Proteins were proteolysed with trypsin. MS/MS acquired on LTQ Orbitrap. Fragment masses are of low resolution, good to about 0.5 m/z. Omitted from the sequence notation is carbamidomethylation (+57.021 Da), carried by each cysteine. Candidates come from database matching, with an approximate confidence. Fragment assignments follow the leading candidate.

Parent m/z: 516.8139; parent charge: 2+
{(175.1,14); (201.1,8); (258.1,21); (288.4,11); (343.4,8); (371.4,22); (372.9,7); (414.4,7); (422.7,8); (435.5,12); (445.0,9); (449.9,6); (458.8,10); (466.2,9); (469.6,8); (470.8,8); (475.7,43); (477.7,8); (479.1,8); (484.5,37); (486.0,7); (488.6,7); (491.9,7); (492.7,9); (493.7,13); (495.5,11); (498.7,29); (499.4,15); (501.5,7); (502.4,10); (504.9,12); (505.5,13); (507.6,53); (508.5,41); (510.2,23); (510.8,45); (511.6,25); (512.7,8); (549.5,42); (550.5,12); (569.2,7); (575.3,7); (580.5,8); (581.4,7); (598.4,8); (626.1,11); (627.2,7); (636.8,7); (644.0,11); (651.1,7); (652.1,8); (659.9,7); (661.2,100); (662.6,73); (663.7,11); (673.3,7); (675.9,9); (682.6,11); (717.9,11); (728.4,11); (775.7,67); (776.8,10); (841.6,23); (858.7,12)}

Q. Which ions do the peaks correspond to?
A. y2 +IR 288.4; y3 +F 435.5; y4 +N 549.5; y5 +L 662.6; y6 +L 775.7; y7^2+ +I 445.0; b4 371.4; b5 +L 484.5; b6 +N 598.4; b8 +FI 858.7; b6-H2O 580.5; b8-NH3 841.6; a4 343.4; precursor-H2O^2+ 507.6; y4 M+1 550.5; y5 M+1 663.7; y6 M+1 776.8

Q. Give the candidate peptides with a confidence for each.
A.
1. SGILLNFIR (0.99)